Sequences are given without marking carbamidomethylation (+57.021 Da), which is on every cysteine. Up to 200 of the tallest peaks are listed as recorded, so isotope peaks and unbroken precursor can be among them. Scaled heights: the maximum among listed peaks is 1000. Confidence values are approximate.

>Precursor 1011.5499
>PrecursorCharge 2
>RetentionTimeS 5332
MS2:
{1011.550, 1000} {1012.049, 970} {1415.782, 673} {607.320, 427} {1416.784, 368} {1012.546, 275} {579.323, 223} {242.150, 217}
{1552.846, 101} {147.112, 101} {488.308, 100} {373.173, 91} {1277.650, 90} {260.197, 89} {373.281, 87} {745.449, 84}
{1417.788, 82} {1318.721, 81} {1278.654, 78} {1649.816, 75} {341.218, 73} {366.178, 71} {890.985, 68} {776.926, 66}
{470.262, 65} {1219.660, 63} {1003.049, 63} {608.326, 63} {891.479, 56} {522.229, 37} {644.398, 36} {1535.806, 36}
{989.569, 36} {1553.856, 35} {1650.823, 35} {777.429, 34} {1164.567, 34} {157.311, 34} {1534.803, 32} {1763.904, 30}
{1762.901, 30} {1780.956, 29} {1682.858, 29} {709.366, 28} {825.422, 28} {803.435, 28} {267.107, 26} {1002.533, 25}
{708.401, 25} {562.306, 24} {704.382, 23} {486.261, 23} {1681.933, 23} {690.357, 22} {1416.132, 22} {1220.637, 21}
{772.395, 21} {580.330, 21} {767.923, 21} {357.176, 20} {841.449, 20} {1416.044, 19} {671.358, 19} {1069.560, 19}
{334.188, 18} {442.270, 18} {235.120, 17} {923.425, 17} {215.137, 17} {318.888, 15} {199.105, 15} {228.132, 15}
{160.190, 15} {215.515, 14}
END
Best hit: IQVEHPVTEMITGVDLIK (0.99)
Molecular formula: C90H152N22O28S
Theoretical neutral mass: 2021.0867 Da
Explained intensity: 94%
Backbone bonds with an ion: 14 of 17
Protein match: Biotin carboxylase (accC, Q8X9B6)
Taxon: Escherichia coli
Fragment ions: y1 = 147.11; y2 = 260.20; y3 = 373.28; y4 = 488.31; y6 = 644.40; y7 = 745.45; y9 = 989.57; y11 = 1219.66; y12 = 1318.72; y13 = 1415.78; y13^2 = 708.40; y14 = 1552.85; y14^2 = 776.93; y15^2 = 841.45; y16 = 1780.96; y16^2 = 890.99; b2 = 242.15; b3 = 341.22; b4 = 470.26; b5 = 607.32; b6 = 704.38; b7 = 803.44; b10 = 1164.57; b11 = 1277.65; b14 = 1534.80; b15 = 1649.82; b15^2 = 825.42; b16 = 1762.90; y14-17 = 1535.81; y14-18^2 = 767.92; b13-18^2 = 709.37; a5 = 579.32; parent-18^2 = 1002.53; parent-17^2 = 1003.05; parent^2 = 1011.55; int(IT) = 215.14; int(HP) = 235.12; int(EH) = 267.11; int(HPV) = 334.19; int(QVE) = 357.18; int(VEH) = 366.18; int(TGVD) = 373.17; a5 13C = 580.33; b5 13C = 608.33; y14^2 13C = 777.43; y16^2 13C = 891.48; parent^2 13C = 1012.05; parent^2 13C2 = 1012.55; b11 13C = 1278.65; y13 13C = 1416.78; y13 13C2 = 1417.79; y14 13C = 1553.86; b15 13C = 1650.82; b16 13C = 1763.90

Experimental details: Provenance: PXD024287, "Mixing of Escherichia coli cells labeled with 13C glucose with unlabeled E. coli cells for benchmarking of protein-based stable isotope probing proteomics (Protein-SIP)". Sample: Escherichia coli. Benchmark for protein-based stable isotope probing (Protein-SIP) algorithms. Escherichia coli was grown to near-complete labeling on M9 glucose in which 1% or 10% of the glucose was single-carbon (13C2) or fully labeled (13C1-6) 13C glucose, in triplicate cultures. Labeled cells were then mixed with unlabeled cells at fixed ratios (50% to 99% unlabeled) to test quantification of partial labeling. Sample details: strain: K-12; material: cell pellet; medium: M9 minimal medium with glucose. Protein digestion was performed with trypsin. The measurements used Q Exactive Plus as the mass spectrometer and HCD for fragmentation.